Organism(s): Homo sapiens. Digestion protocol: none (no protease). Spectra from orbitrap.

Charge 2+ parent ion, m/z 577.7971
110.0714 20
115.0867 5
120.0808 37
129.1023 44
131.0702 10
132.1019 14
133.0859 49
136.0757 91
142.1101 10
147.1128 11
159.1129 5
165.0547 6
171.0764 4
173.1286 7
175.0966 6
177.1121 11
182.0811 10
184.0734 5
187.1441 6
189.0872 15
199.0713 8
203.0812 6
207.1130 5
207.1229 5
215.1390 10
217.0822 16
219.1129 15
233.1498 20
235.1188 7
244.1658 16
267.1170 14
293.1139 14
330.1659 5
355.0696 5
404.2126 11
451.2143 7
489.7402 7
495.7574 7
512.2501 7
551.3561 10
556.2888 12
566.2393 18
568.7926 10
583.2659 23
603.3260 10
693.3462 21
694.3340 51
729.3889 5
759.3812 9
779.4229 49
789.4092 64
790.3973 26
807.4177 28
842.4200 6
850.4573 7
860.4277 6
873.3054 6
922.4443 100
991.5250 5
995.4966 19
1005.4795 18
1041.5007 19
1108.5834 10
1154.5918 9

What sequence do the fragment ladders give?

A precursor at m/z 577.7971 with charge 2+ means a neutral mass of 1153.580 Da.

The y series goes from the C-terminus, and its starting value is water plus a proton (19.018):
y1 132.1019: +113.0841 = L/I
y2 233.1498: +101.0479 = T
y? 991.5250: +758.3752 = a gap (residues unknown)
Last y ion to whole peptide (MH+): 163.06 = Y

The b-ion series, read from the N-terminus, with a start of 1.007 (one proton):
b? 451.2143: +450.2070 = a gap (residues unknown)
b? 566.2393: +115.0250 = D
b? 694.3340: +128.0947 = K
b? 807.4177: +113.0837 = L/I
b? 922.4443: +115.0266 = D
Last b ion to MH+ minus water: 214.13 = a gap that may be L/I + T (this step gives no order)

Across the two ladders, b 451.2143 to the complement of y 991.5250: 287.15 = a gap that may be M + R, or T + W (this step gives no order)

Together the steps give Y(287.15 Da)DKLDTL, with each open stretch written as its mass. Mass does not tell L from I, so L stands for either.

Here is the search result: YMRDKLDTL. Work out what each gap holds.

The gap of 287.15 is MR, calculated 287.142.
Total: 1153.580 Da calculated, 1153.580 Da from the precursor.

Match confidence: 99%
Ion assignments: y1 (132.1019), Imm-Y (136.0757), internal DT-CO (189.0872), internal DT-H2O (199.0713), y2-H2O (215.1390), internal DT (217.0822), y2 (233.1498), a2 (267.1170), y3-H2O (330.1659), b6++ (404.2126), b3 (451.2143), b8++ (512.2501), b4 (566.2393), precursor-H2O++ (568.7926), b5 (694.3340), a6 (779.4229), b6-H2O (789.4092), b6-NH3 (790.3973), b6 (807.4177), b7 (922.4443), y8 (991.5250), b8-H2O (1005.4795), precursor (1154.5918)